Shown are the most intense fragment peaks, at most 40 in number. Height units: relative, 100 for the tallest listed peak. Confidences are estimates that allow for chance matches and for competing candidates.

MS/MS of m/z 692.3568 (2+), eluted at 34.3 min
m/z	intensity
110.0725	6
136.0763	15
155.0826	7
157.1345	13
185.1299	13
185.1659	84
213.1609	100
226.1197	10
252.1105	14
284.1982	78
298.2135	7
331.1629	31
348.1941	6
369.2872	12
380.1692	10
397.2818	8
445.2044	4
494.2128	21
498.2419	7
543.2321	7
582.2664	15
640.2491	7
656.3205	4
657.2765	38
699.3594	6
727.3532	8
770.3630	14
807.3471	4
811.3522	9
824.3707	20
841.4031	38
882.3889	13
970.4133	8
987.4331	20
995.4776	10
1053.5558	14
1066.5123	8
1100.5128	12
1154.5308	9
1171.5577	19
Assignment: VLALYNQHNPGAS - 99%
Molecular formula: C61H94N18O19 | Calculated monoisotopic mass: 1382.6943 Da | Precursor error: +3.5 ppm | Matched intensity: 78% | Organism: Homo sapiens | Neutral mass: 1382.699 Da | Stretches of unproven order: V1-L2, N6-Q7, P10-S13
What each peak is: 213.16 b2, 185.17 a2, 284.20 b3, 331.16 y4, 494.21 y9(2+), 824.37 y8, 987.43 y9, 1171.56 y11, 136.08 imm(Y), 582.27 y6, 1053.56 b9, 252.11 internal HN, 157.13 internal LA-CO, 185.13 internal LA, 369.29 a4, 1100.51 y10, 380.17 internal NQH, 226.12 internal PGA, 1154.53 y11-NH3, 397.28 b4, 970.41 y9-NH3, 543.23 internal YNQH, 155.08 internal PG, 298.21 internal LAL, 348.19 internal ALY, 110.07 imm(H), 807.35 y8-NH3, 445.20 y5

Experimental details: Sample origin: Homo sapiens. The spectra were recorded with HCD fragmentation.